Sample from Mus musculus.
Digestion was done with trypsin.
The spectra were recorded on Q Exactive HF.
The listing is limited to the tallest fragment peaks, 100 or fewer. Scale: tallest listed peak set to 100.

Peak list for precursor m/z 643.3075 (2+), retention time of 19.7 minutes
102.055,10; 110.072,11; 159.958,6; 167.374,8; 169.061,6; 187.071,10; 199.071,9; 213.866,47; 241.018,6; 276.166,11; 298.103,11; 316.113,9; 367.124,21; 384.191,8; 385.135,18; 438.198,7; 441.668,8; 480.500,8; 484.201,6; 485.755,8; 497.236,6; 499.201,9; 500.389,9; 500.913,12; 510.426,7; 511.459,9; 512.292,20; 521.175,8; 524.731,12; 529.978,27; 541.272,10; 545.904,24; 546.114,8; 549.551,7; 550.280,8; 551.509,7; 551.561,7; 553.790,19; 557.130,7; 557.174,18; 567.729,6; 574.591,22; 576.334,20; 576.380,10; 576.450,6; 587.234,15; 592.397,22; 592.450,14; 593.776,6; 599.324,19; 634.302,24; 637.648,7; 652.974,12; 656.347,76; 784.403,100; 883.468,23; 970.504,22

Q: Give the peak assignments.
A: 276.166 (y2), 512.292 (y4), 599.324 (y5), 656.347 (y6), 784.403 (y7), 883.468 (y8), 970.504 (y9), 485.755 (y9^2), 550.280 (y10^2), 187.071 (b2), 316.113 (b3), 384.191 (y7-17^2), 541.272 (y10-18^2), 169.061 (b2-18), 298.103 (b3-18), 385.135 (b4-18), 484.201 (b5-18), 102.055 (a1), 634.302 (parent-18^2), 110.072 (immonium H)

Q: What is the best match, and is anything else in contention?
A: EGESVQGSHVTR
Est. probability: 99%

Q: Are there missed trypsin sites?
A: No, none.

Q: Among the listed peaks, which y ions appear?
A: y2, y4, y5, y6, y7, y8, y9 and y10.

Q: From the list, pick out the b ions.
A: b2 and b3.